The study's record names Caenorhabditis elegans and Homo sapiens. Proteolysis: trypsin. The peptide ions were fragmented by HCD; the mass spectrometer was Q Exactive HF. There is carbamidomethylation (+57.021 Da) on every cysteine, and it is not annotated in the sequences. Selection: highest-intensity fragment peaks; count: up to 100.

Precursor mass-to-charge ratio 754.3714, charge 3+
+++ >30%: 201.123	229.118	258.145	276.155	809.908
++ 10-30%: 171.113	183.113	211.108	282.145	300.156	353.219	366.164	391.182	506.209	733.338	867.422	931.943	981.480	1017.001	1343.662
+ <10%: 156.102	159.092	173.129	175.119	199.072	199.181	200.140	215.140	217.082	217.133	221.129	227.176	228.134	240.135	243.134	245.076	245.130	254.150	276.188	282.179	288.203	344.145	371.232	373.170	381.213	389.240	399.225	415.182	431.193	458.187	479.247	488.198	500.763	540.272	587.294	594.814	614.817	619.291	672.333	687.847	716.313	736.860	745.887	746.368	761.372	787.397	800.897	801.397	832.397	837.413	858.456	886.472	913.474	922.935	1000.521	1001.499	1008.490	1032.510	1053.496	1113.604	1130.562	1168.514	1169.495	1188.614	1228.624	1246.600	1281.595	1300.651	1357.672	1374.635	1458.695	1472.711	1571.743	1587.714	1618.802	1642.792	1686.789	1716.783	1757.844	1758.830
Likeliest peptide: EVAVEDPFADRVTVNLDDEK (almost certain, 99%)
Chemical formula: C97H153N25O37
Calculated monoisotopic mass: 2260.0859 Da
Precursor error: +2.8 ppm
Backbone bonds with an ion: 15 of 19
Protein match: Neuroglian (sax-7, Q53U87)
Residues: 806-825
Stretches of unproven order: E1-V2, A9-D10, V12-T13, E19-K20
Peak labels: 171.113 = int. VA, 200.140 = int. NL-CO, 201.123 = a2, 211.108 = b2-H2O, 217.082 = int. ED-CO, 217.133 = int. PF-CO, 228.134 = int. NL, 229.118 = b2, 245.076 = int. ED, 245.130 = int. PF, 258.145 = y2-H2O, 276.155 = y2, 282.145 = b3-H2O, 300.156 = b3, 344.145 = int. VED, 371.232 = a4, 373.170 = y3-H2O, 381.213 = b4-H2O, 391.182 = y3, 399.225 = b4, 415.182 = int. AVED, 431.193 = int. DPFA, 458.187 = int. NLDD, 488.198 = y4-H2O, 506.209 = y4, 587.294 = int. PFADR, 594.814 = y10²⁺, 619.291 = y5, 687.847 = y12²⁺, 716.313 = y6-NH3, 733.338 = y6, 761.372 = y13²⁺, 800.897 = y14-H2O²⁺, 801.397 = y14-NH3²⁺, 809.908 = y14²⁺, 832.397 = y7, 867.422 = y15²⁺, 922.935 = y16-H2O²⁺, 931.943 = y16²⁺, 981.480 = y17²⁺, 1008.490 = y18-NH3²⁺, 1017.001 = y18²⁺, 1032.510 = y9, 1188.614 = y10, 1357.672 = y12-NH3, 1618.802 = y14, 1642.792 = b15